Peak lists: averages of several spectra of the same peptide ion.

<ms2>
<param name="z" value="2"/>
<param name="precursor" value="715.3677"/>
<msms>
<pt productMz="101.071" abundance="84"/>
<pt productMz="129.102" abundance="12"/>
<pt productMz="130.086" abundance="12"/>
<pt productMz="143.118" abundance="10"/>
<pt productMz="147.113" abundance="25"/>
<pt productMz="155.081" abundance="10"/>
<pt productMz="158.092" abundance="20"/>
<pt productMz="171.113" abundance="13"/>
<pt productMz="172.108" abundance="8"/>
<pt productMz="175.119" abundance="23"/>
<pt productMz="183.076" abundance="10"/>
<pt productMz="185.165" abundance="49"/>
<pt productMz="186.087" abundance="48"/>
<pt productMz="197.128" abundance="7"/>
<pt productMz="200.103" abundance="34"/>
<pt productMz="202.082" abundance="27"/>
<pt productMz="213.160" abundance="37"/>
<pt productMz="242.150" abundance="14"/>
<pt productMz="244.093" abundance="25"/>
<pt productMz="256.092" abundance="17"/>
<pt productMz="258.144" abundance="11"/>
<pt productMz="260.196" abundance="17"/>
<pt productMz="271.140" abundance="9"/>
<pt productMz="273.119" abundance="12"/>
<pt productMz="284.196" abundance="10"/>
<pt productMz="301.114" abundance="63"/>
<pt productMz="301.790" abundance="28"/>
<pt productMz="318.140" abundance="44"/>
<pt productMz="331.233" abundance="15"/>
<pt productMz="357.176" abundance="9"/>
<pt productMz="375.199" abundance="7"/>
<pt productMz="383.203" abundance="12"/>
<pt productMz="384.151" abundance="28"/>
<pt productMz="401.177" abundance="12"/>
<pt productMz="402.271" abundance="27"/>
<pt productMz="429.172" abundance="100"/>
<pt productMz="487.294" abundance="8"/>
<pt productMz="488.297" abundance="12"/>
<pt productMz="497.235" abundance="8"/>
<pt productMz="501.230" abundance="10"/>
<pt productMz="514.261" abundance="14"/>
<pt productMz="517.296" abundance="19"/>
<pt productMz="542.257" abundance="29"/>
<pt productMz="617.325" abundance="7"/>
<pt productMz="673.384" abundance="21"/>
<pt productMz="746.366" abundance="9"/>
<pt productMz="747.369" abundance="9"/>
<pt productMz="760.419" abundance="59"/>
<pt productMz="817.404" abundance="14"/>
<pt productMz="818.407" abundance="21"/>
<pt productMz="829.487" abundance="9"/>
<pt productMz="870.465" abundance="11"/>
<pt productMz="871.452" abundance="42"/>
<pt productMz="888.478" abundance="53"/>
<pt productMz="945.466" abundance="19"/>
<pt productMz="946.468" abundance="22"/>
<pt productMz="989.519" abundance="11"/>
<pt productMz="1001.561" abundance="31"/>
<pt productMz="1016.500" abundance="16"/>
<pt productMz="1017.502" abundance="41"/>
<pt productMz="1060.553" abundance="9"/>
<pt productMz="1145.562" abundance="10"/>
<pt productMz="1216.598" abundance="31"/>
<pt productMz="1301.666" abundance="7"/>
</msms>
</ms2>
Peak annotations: 101.071 = a1; 129.102 = y1-H2O; 130.086 = y1-NH3; 147.113 = y1; 158.092 = a2; 186.087 = b2; 242.150 = internal QI; 244.093 = internal DQ; 260.196 = y2; 273.119 = a3; 301.114 = b3; 331.233 = y3; 357.176 = internal DQI; 401.177 = a4; 402.271 = y4; 429.172 = b4; 514.261 = a5; 517.296 = y5; 542.257 = b5; 673.384 = y7; 760.419 = y8; 870.465 = y9-H2O; 871.452 = y9-NH3; 888.478 = y9; 1001.561 = y10; 1301.666 = y13
First choice: [Carbamidomethyl]-AGDQIQSGVDAAIK - 98%
Backbone bonds with an ion: 12 of 13 | From protein: Large ribosomal subunit protein uL2 (rplB, P60422) | Residues: 112-125 | Taxon: Escherichia coli | Stretches of unproven order: G8-V9

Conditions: The sample under study is from Escherichia coli. These are HCD spectra.